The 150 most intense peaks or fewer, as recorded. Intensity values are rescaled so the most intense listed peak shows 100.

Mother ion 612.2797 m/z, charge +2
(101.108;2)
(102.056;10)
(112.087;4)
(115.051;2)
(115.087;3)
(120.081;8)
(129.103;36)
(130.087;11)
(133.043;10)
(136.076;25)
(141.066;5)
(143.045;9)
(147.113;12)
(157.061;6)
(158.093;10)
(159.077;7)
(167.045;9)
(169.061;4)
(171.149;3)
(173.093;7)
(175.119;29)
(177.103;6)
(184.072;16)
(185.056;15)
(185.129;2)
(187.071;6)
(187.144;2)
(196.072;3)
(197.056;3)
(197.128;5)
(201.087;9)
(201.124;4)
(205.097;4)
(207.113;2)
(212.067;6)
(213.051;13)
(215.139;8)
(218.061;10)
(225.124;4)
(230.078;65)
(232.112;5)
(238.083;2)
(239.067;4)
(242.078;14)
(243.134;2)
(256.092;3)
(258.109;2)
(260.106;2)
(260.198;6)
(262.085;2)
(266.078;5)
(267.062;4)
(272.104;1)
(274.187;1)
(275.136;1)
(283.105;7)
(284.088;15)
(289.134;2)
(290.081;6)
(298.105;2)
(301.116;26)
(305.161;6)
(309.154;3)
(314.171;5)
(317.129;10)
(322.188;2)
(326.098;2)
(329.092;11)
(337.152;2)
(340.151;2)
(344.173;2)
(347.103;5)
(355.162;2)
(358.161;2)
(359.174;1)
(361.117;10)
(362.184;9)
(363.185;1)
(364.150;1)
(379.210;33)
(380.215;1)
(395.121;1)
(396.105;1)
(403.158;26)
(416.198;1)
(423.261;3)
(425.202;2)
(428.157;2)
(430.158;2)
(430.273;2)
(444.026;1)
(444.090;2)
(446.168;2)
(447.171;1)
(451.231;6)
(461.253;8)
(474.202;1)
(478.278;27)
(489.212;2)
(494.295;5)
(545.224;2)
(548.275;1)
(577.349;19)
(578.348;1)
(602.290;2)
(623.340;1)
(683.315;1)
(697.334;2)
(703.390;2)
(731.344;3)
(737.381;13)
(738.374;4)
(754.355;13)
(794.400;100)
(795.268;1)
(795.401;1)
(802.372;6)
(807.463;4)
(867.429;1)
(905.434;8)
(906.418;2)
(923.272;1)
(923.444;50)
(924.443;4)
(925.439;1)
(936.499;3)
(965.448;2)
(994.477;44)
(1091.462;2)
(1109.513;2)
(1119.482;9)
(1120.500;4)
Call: NDAEGC(+57.02)VVGFR - very high, 99%
Molecular formula: C50H78N16O18S; Precursor error: +3.9 ppm; Explained intensity: 61%; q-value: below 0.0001; Measured neutral mass: 1222.545 Da; Order not fixed by the main ion series: none
Matched peaks: [(102.056, "E immonium"), (112.087, "R-17 immonium"), (120.081, "F immonium"), (133.043, "C(cam) immonium"), (158.093, "y1-17"), (159.077, "internal-DA-28"), (173.093, "internal-AE-28"), (175.119, "y1"), (177.103, "internal-GF-28"), (187.071, "internal-DA"), (201.087, "internal-AE"), (205.097, "internal-GF"), (212.067, "b2-18"), (213.051, "b2-17"), (218.061, "internal-GC(+57.02)"), (230.078, "b2"), (232.112, "internal-C(+57.02)V-28"), (258.109, "internal-AEG"), (260.106, "internal-C(+57.02)V"), (283.105, "b3-18"), (284.088, "b3-17"), (301.116, "b3"), (305.161, "y2-17"), (317.129, "internal-GC(+57.02)V"), (322.188, "y2"), (329.092, "internal-EGC(+57.02)-18"), (347.103, "internal-EGC(+57.02)"), (359.174, "internal-C(+57.02)VV"), (362.184, "y3-17"), (363.185, "y3-17 isotope"), (379.210, "y3"), (380.215, "y3 isotope"), (416.198, "internal-GC(+57.02)VV"), (430.158, "b4"), (461.253, "y4-17"), (478.278, "y4"), (577.349, "y5"), (578.348, "y5 isotope"), (737.381, "y6"), (794.400, "y7"), (795.401, "y7 isotope"), (905.434, "y8-18"), (906.418, "y8-17"), (923.444, "y8"), (924.443, "y8 isotope"), (925.439, "y8 2nd isotope"), (994.477, "y9"), (1109.513, "y10")]
Likely also present: KC(+57.02)EALEAYLK (2+), giving y1 147.113, y2 260.198, b2 289.134, y3 423.261, b4 489.212, y4 494.295, y5 623.340, b6 731.344, y7 807.463, b8 965.448

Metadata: Sample details: material: cell pellet. Enzyme: trypsin. Mass spectrometer used: Q Exactive.